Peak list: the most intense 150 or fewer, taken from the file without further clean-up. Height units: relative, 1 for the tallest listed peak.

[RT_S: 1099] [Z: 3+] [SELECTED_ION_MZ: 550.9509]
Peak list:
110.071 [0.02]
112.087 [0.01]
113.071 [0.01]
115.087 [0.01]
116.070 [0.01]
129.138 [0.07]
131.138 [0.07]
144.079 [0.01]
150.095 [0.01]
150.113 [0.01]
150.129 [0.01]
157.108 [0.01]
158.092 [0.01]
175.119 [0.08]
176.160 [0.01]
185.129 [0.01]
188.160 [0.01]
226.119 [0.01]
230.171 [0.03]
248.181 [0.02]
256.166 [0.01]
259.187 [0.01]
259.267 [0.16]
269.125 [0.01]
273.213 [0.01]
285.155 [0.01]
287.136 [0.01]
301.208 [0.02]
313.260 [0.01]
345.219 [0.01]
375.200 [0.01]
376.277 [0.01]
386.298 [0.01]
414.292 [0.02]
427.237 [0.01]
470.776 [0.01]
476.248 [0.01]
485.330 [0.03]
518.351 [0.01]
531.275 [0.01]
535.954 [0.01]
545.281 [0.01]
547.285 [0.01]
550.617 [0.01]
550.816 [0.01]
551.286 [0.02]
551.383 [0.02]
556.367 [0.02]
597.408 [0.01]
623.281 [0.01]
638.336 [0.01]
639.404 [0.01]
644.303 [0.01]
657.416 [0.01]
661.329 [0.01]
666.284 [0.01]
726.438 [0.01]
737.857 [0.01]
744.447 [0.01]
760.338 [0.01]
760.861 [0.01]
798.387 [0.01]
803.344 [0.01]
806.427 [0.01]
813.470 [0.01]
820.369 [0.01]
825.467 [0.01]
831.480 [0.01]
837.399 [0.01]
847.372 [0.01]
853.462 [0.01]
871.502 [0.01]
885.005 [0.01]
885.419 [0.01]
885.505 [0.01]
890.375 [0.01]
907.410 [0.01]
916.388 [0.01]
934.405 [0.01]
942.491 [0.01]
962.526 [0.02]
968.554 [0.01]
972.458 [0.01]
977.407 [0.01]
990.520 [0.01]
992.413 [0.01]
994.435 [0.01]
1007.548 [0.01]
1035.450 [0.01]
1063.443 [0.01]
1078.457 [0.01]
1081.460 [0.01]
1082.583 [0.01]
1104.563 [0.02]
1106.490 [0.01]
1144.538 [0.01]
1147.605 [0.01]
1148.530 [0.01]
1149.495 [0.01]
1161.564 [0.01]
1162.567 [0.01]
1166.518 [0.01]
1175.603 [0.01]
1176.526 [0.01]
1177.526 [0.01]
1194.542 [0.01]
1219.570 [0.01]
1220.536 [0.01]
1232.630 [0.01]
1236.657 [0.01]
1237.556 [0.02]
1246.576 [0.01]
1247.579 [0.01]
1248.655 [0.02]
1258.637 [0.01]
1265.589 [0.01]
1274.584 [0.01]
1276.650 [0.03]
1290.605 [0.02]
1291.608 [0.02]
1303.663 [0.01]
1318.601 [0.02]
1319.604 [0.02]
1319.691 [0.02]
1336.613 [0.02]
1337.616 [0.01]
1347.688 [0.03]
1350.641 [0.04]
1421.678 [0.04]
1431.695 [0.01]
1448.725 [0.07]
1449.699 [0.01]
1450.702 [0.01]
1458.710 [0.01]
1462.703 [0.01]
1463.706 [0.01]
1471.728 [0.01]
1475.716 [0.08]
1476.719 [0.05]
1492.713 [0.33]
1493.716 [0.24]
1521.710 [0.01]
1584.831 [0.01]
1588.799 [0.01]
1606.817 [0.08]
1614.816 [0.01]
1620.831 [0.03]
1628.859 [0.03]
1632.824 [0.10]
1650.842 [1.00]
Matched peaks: none made
Proposed sequence: no reliable match
Precursor neutral mass: 1649.831 Da

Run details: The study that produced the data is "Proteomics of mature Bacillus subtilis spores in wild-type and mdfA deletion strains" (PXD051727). Taxonomy: Bacillus subtilis PY79. Experimental condition: strain: PY79; material: mature spores; extract: high pH reversed-phase peptide fraction; fraction: 6. Enzyme: trypsin. MS instrument: Orbitrap Fusion.